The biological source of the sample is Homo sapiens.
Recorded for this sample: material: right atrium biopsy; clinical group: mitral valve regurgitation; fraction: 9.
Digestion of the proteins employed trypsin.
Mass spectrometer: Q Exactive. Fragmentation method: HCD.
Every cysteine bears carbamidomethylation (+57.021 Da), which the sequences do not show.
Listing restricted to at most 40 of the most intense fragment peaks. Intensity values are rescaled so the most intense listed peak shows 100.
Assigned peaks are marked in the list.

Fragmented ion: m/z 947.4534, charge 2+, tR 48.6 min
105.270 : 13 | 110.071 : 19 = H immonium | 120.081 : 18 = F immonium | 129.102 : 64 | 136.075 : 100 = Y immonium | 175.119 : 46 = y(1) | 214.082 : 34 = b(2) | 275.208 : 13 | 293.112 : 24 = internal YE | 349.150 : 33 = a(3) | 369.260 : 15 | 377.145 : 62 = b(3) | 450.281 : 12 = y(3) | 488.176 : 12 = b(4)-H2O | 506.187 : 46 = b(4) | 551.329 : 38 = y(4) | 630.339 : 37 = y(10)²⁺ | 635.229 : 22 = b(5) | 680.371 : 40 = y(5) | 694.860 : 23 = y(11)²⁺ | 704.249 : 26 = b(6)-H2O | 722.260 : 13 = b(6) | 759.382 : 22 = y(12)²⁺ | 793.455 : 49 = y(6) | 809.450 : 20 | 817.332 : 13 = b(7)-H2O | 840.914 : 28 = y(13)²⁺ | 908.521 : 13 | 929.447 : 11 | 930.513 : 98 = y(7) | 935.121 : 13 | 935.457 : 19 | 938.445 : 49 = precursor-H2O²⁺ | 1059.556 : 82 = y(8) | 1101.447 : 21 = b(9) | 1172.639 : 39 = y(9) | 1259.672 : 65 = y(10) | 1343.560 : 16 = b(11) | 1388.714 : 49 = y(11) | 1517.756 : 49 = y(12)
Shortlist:
1) [Formyl]-NAYEESLEHLETFKR: 90%
Modifications: formylation on the N-terminus; Molecular formula: C83H124N22O29; Theoretical neutral mass: 1892.8905 Da; Intensity explained: 87%; Stretches of unproven order: N1-A2, F13-K14